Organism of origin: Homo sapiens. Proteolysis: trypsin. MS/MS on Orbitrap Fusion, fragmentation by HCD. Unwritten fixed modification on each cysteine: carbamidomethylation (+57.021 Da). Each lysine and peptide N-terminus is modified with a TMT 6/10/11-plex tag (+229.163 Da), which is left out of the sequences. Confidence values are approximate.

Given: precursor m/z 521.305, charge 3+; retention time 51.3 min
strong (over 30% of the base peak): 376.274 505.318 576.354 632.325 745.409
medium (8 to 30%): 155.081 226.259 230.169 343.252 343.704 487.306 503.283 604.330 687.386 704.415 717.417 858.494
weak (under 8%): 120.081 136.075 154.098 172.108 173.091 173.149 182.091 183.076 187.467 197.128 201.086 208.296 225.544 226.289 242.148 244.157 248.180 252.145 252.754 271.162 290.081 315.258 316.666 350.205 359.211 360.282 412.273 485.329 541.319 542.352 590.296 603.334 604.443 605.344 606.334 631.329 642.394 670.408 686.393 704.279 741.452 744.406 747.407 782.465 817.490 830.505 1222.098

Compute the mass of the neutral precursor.
1560.893 Da, obtained as 3 × (m/z − 1.00728).

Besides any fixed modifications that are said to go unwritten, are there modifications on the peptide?
The answer is no.

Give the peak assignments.
376.274 = y1, 505.318 = y2, 576.354 = y3, 704.415 = y4, 817.490 = y5, 343.252 = b1, 503.283 = b2, 632.325 = b3, 745.409 = b4, 858.494 = b5, 487.306 = y2-H2O, 244.157 = y2-H2O++, 687.386 = y4-NH3, 343.704 = y4-H2O++, 315.258 = a1, 604.330 = a3, 717.417 = a4, 173.091 = internal AE-CO, 183.076 = internal AE-H2O, 201.086 = internal AE, 242.148 = internal LQ, 290.081 = internal CE, 230.169 = tag ion

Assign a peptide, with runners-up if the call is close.
ICEILQAEK
Estimated probability: 99%